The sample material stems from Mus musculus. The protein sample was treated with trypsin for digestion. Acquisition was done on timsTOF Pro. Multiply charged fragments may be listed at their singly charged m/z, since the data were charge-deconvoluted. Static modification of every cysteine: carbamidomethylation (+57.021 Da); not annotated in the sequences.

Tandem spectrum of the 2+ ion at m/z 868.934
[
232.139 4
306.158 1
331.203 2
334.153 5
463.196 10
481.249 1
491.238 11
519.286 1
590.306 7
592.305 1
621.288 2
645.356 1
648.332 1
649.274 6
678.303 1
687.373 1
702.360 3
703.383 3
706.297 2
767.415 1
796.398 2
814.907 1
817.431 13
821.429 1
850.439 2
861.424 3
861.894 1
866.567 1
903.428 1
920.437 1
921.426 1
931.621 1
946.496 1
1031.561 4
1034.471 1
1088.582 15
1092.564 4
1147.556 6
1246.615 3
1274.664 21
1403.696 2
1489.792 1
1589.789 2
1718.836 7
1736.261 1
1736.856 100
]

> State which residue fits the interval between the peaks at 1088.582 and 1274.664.
Gap: 186.082 | Match: tryptophan (W) | Residue mass: 186.079

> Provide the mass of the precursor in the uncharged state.
Using (m/z − 1.00728) × 2, the mass is 1735.853 Da.

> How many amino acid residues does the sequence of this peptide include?
Residues: 13.

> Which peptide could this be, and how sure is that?
FWEWGK(+86.04)NIVCVGR (probable)

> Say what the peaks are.
ion	m/z
y2+	232.14
a2+	306.16
y3+	331.20
b2+	334.15
b3+	463.20
y4+	491.24
y5+	590.31
b4+	649.27
a5+	678.30
y11++	702.36
y6+	703.38
b5+	706.30
y7+	817.43
b6+	920.44
y8+	1031.56
b7+	1034.47
y9+	1088.58
b8+	1147.56
b9+	1246.62
y10+	1274.66
y11+	1403.70
y12+	1589.79
prec+	1736.86

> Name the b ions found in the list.
b2, b3, b4, b5, b6, b7, b8 and b9.

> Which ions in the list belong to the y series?
y2, y3, y4, y5, y6, y7, y8, y9, y10, y11 and y12.

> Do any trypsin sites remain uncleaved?
Missed cleavages: none.

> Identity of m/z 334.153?
The ion b2+ gives the peak at m/z 334.153; it corresponds to the first 2 residues (FW), charge 1+.